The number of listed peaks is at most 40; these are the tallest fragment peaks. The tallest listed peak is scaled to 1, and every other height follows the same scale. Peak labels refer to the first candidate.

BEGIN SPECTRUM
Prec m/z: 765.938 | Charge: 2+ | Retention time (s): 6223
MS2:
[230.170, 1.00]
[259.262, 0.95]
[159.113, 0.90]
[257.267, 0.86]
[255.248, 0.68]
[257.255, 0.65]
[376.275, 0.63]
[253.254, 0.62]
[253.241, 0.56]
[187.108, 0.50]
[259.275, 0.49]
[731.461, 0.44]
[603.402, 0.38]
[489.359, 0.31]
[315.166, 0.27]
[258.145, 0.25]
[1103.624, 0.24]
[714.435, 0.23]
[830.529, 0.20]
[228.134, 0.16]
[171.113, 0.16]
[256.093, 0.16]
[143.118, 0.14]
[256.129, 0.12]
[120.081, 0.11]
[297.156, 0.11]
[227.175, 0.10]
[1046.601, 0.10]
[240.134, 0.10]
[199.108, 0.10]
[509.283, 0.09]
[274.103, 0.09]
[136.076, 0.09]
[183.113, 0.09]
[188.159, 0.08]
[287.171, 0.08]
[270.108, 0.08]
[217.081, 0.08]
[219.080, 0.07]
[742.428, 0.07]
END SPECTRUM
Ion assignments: 376.275 is y1 | 489.359 is y2 | 603.402 is y3 | 731.461 is y4 | 830.529 is y5 | 1046.601 is y7 | 1103.624 is y8 | 187.108 is b2 | 258.145 is b3 | 315.166 is b4 | 714.435 is y4-NH3 | 240.134 is b3-H2O | 297.156 is b4-H2O | 159.113 is a2 | 287.171 is a4 | 228.134 is internal-VAG | 256.093 is internal-GSE-H2O | 274.103 is internal-GSE | 230.170 is intact tag
Shortlist:
1. SVAGIGSEVQNLK[TMT6plex]: 0.99
Formula: C63[13C]4H116N17[15N]O22; Monoisotopic mass: 1529.8616 Da; Share of listed intensity explained: 50%; Bonds covered: 10 of 12; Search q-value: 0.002; Protein match: EF-hand domain-containing protein (MGAL_10B079680, A0A8B6CJY1); Location: 118-130; Taxon: Mytilus galloprovincialis; Observed mass: 1529.861 Da

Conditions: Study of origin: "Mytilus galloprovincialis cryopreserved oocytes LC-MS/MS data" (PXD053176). The biological material was derived from Mytilus galloprovincialis. Conditions of this sample: material: oocytes; multiplexed conditions: seawater control, DMSO 1.5 M, ethylene glycol 1.5 M, each cryoprotectant with flash freezing or monitored slow freezing; fraction: 3. The protein sample was treated with trypsin for digestion. Which instrument? LTQ Orbitrap Elite.